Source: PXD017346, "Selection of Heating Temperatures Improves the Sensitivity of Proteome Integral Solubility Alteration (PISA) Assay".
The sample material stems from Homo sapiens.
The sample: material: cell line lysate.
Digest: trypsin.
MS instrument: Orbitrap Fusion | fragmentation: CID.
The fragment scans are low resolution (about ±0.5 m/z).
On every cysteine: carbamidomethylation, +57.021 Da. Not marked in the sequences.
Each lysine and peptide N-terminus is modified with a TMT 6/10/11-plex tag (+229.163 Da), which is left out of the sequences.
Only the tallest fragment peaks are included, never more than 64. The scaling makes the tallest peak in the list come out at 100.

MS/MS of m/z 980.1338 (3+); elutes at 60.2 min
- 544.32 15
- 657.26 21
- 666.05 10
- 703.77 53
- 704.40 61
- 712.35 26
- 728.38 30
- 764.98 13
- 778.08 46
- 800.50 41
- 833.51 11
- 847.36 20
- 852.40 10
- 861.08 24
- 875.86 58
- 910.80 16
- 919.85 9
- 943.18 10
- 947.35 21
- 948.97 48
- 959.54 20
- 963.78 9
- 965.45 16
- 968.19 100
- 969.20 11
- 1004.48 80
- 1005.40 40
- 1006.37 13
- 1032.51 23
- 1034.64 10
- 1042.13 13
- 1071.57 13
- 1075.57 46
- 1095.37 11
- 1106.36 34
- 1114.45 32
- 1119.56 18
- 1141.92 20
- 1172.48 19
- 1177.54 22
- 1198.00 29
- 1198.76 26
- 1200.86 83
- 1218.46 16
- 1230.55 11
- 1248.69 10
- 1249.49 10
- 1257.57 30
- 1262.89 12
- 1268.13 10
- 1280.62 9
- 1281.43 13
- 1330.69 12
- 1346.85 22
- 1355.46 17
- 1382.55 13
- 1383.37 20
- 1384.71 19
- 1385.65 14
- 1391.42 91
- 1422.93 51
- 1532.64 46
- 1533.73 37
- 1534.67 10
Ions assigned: 712.35 y5; 1004.48 y7; 1119.56 y8; 1218.46 y9; 1532.64 y11; 1032.51 y16++; 1106.36 y17++; 1198.00 y19++; 1262.89 y20++; 544.32 b3; 657.26 b4; 728.38 b5; 703.77 b11++; 861.08 b13++; 910.80 b14++; 968.19 b15++; 1114.45 b17++; 1280.62 b20-H2O++; 1005.40 y7 iso1; 1533.73 y11 iso1
Peptide matches:
1. GQELAFPLSPDWQVDYESYTWR with a sodium ion in place of a proton (+21.982 Da) (unlocalised), probable
Source protein: Elongation factor 1-gamma (EEF1G, P26641)
Species: Homo sapiens
Observed mass: 2937.380 Da